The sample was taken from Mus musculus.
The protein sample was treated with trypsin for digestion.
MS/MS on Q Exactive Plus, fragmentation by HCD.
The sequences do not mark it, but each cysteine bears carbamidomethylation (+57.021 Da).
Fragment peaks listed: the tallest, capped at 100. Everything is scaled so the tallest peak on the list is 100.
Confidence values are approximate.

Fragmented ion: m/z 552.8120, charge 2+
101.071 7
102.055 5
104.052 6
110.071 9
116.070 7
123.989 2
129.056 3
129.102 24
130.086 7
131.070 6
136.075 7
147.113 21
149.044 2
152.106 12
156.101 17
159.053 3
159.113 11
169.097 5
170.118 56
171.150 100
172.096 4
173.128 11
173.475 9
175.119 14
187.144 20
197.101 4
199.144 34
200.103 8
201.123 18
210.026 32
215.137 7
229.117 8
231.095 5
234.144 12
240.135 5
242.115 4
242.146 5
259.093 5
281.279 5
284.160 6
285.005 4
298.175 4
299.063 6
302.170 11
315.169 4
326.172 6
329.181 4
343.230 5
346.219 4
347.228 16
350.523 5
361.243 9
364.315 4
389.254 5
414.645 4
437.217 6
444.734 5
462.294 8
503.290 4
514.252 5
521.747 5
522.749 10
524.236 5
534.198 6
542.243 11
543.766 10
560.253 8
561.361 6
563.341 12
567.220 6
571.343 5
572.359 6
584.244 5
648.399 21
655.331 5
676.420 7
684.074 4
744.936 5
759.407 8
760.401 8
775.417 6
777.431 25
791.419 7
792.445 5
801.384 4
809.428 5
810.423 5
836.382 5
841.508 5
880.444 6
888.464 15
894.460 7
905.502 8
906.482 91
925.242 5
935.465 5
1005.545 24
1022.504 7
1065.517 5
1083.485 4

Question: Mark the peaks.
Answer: {"immonium E": 102.055, "y1-H2O": 129.102, "y1-NH3": 130.086, "y1": 147.113, "a2": 171.150, "b2": 199.144, "y2": 234.144, "y3": 347.228, "y7-H2O++": 444.734, "int EESK(+86.04)": 560.253, "y4": 561.361, "y5": 648.399, "y6-NH3": 760.401, "y6": 777.431, "y7-H2O": 888.464, "y7": 906.482, "y8": 1005.545}

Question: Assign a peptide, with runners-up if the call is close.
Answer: VVEESK(+86.04)LSK (prob. 0.90)